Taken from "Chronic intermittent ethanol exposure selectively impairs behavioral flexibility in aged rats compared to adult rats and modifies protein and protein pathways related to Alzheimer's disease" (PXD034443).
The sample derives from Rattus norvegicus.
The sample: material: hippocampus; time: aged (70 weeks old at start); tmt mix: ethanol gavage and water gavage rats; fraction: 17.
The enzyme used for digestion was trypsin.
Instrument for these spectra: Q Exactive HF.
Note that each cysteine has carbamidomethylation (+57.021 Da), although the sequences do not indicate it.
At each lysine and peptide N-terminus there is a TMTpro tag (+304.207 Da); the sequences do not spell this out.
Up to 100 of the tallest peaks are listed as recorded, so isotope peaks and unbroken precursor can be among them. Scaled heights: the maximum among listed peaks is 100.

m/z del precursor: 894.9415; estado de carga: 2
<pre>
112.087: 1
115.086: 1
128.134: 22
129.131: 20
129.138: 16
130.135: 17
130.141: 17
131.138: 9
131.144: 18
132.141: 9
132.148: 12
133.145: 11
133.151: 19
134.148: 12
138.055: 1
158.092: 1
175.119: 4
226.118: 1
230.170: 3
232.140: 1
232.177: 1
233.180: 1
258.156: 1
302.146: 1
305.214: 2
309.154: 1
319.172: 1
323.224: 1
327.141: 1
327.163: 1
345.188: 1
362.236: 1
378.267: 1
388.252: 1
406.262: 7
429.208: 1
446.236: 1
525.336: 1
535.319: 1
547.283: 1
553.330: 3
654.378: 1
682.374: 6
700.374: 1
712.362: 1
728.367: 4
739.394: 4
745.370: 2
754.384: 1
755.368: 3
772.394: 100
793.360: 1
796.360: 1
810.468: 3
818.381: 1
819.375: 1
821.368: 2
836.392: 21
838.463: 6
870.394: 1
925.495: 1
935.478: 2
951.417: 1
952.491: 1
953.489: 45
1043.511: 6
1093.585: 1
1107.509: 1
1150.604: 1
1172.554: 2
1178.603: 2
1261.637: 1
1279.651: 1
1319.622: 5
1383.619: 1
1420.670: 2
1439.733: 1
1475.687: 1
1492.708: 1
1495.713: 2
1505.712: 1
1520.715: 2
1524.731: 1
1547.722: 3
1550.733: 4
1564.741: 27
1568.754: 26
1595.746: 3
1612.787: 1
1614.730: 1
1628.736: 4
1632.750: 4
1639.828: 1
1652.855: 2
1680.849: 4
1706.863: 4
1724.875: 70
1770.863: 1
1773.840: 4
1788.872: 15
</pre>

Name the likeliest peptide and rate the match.
TFEGVDPQTTSM(+15.99)R, 0.99

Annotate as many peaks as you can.
112.087 imm. R-NH3, 128.134 reporter ion, 129.131 reporter ion, 129.138 reporter ion, 130.135 reporter ion, 130.141 reporter ion, 131.138 reporter ion, 131.144 reporter ion, 132.141 reporter ion, 132.148 reporter ion, 133.145 reporter ion, 133.151 reporter ion, 134.148 reporter ion, 158.092 y1-NH3, 175.119 y1, 258.156 y2-CH4SO, 305.214 intact tag, 345.188 y3-CH4SO, 378.267 a1, 406.262 b1, 446.236 y4-CH4SO, 525.336 a2, 535.319 b2-H2O, 547.283 y5-CH4SO, 553.330 b2, 654.378 a3, 682.374 b3, 739.394 b4, 772.394 y7-CH4SO, 810.468 a5, 818.381 y7-H2O, 836.392 y7, 838.463 b5, 925.495 a6, 935.478 b6-H2O, 951.417 y8, 953.489 b6, 1043.511 y10-CH4SO, 1107.509 y10, 1150.604 a8, 1172.554 y11-CH4SO, 1178.603 b8, 1261.637 b9-H2O, 1279.651 b9, 1319.622 y12-CH4SO, 1383.619 y12, 1788.872 precursor

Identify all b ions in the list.
b1, b2, b3, b4, b5, b6, b8 and b9.

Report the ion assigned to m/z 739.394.
The ion b4 gives the peak at m/z 739.394; it corresponds to the first 4 residues (TFEG), charge 1+.

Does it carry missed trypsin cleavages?
No missed cleavages.

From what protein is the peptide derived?
Rab GDP dissociation inhibitor alpha (Gdi1, P50398), residues 157 to 169.